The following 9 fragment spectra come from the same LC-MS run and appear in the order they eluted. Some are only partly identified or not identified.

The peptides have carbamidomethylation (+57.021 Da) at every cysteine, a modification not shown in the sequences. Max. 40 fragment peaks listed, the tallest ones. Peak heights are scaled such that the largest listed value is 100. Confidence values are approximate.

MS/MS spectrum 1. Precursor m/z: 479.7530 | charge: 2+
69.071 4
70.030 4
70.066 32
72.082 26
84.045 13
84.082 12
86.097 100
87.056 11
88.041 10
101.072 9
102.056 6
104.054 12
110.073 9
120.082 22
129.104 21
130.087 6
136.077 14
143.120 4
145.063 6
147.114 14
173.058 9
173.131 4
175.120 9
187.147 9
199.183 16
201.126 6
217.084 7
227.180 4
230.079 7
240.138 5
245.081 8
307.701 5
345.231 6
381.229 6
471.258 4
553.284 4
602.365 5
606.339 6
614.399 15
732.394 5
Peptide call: DGGDPSGLLK, moderate
Labelled peaks: 147.114 is y1; 614.399 is y6; 307.701 is y6++; 173.058 is b2; 230.079 is b3; 129.104 is y1-H2O; 130.087 is y1-NH3; 88.041 is a1; 145.063 is a2; 199.183 is internal LL-CO; 227.180 is internal LL; 70.066 is immonium P; 84.082 is immonium K-NH3; 86.097 is immonium L/I

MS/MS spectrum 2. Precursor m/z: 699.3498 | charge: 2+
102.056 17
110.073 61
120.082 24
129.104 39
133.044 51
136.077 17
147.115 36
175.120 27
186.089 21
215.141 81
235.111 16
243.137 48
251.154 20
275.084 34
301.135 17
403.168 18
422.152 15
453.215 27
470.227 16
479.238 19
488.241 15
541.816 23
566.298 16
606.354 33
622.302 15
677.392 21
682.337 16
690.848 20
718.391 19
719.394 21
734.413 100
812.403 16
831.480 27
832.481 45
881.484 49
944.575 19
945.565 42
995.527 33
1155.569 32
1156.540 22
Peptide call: LECNFGASSTALK, very strong
Molecular formula: C59H96N16O21S; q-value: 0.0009; Order taken from the database: L1-E2, S8-L12
Labelled peaks: 147.115 is y1; 606.354 is y6; 677.392 is y7; 734.413 is y8; 881.484 is y9; 995.527 is y10; 1155.569 is y11; 243.137 is b2; 403.168 is b3; 129.104 is y1-H2O; 215.141 is a2; 275.084 is internal CN; 422.152 is internal CNF; 102.056 is immonium E; 120.082 is immonium F; 133.044 is immonium C(cam)

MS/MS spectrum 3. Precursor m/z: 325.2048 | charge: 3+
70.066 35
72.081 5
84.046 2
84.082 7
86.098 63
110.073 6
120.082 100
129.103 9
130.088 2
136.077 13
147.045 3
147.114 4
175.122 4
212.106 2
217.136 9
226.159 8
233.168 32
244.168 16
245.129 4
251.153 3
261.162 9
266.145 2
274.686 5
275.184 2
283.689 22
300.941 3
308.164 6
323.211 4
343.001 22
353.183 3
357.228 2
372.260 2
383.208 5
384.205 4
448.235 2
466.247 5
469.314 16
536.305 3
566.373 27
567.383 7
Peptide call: FLFPPKPK, weak; else FIFPPKPK, weak
Leucine and isoleucine cannot be told apart here.
Labelled peaks for the first candidate: 147.114 is y1; 244.168 is y2; 372.260 is y3; 469.314 is y4; 566.373 is y5; 283.689 is y5++; 357.228 is y6++; 261.162 is b2; 129.103 is y1-H2O; 130.088 is y1-NH3; 233.168 is a2; 217.136 is internal FP-CO; 245.129 is internal FP; 323.211 is internal PPK; 70.066 is immonium P; 84.082 is immonium K-NH3; 86.098 is immonium L/I; 120.082 is immonium F

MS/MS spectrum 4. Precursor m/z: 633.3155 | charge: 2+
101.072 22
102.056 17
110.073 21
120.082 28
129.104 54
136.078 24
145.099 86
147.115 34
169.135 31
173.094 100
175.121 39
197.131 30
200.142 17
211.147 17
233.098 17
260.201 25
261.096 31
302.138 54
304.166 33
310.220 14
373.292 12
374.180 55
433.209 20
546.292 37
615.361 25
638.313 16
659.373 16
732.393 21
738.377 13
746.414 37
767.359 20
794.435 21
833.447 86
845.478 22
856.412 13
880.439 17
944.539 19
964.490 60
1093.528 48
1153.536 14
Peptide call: TAEMSSILEER, very strong
Molecular formula: C51H88N14O21S; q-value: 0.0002; Order taken from the database: T1-A2, S6-I7
Labelled peaks: 175.121 is y1; 304.166 is y2; 433.209 is y3; 546.292 is y4; 746.414 is y6; 833.447 is y7; 964.490 is y8; 1093.528 is y9; 173.094 is b2; 302.138 is b3; 145.099 is a2; 233.098 is internal EM-CO; 261.096 is internal EM; 102.056 is immonium E

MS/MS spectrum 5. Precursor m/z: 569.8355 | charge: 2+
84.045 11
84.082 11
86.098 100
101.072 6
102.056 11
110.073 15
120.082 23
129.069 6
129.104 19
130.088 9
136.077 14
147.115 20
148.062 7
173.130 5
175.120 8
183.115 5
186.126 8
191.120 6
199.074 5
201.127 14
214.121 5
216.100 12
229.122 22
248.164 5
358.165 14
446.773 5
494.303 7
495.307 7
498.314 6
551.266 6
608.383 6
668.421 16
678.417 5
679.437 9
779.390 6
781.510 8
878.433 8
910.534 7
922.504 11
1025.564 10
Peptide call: LDELGIHLTK, very strong
Molecular formula: C51H87N13O16; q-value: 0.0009; Order taken from the database: G5-I6, H7-L8
Labelled peaks: 147.115 is y1; 248.164 is y2; 498.314 is y4; 668.421 is y6; 781.510 is y7; 910.534 is y8; 1025.564 is y9; 229.122 is b2; 358.165 is b3; 129.104 is y1-H2O; 130.088 is y1-NH3; 446.773 is y8-H2O++; 201.127 is a2; 84.045 is immonium E-H2O; 84.082 is immonium K-NH3; 86.098 is immonium L/I; 102.056 is immonium E; 110.073 is immonium H

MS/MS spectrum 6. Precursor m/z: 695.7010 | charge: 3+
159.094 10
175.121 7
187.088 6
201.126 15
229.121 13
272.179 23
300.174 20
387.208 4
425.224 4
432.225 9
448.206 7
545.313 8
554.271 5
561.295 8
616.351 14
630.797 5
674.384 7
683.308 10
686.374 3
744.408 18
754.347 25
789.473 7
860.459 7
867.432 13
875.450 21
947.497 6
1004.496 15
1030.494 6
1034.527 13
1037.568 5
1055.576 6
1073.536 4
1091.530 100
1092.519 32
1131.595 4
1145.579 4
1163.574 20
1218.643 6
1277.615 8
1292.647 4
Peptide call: KPVLTQESATYIAEEYSR, strong
Molecular formula: C92H145N23O32; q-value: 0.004; Order taken from the database: K1-T10, Y16-S17
Labelled peaks: 175.121 is y1; 425.224 is y3; 554.271 is y4; 683.308 is y5; 754.347 is y6; 867.432 is y7; 1030.494 is y8; 1055.576 is b10; 1218.643 is b11; 1037.568 is b10-H2O

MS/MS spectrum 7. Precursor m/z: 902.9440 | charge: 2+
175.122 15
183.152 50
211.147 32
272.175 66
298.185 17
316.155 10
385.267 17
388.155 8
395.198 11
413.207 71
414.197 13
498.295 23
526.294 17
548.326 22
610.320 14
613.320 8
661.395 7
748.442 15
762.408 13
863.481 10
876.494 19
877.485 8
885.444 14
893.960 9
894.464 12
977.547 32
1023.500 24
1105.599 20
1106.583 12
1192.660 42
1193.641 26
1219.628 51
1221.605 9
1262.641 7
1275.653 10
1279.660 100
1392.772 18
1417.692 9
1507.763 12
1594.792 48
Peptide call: DSQGPTPVCTPTFLER, strong
Molecular formula: C77H121N21O27S; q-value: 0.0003; Order taken from the database: D1-G4, P5-T6, P7-V8, P11-E15
Labelled peaks: 175.122 is y1; 762.408 is y6; 863.481 is y7; 1023.500 is y8; 1219.628 is y10; 610.320 is y10++; 1417.692 is y12; 388.155 is b4

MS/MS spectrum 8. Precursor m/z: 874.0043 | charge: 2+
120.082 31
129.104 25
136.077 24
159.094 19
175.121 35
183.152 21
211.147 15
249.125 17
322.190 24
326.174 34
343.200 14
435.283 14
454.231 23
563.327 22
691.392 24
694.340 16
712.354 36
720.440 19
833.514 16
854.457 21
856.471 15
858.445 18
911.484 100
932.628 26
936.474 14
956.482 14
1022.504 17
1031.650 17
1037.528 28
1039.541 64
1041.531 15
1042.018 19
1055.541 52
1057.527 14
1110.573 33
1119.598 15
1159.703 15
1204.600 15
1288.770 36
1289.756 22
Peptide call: SSQGVEQVVLGLYIVR, moderate
Labelled peaks: 175.121 is y1; 720.440 is y6; 833.514 is y7; 1031.650 is y9; 1159.703 is y10; 1288.770 is y11; 136.077 is immonium Y

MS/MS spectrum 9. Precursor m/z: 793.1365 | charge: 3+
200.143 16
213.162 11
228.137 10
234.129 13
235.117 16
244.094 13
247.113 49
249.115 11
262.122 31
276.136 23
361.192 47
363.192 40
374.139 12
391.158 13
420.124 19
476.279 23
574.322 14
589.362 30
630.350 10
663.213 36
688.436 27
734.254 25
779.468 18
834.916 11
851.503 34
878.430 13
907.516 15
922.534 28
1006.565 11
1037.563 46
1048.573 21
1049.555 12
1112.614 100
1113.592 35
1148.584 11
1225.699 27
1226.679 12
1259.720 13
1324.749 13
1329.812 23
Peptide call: HPVLCQSLLPILVQHITGPVR, weak
Labelled peaks: 779.468 is y7; 907.516 is y8; 1006.565 is y9; 1329.812 is y12; 235.117 is b2; 1048.573 is b9

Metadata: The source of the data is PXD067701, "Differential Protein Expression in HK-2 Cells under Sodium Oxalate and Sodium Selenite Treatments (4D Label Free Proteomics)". The sample was obtained from Homo sapiens. Sample conditions: strain: HK-2; material: cells; treatment: sodium oxalate. Digested with trypsin. Fragmentation by HCD; spectra measured on Q Exactive.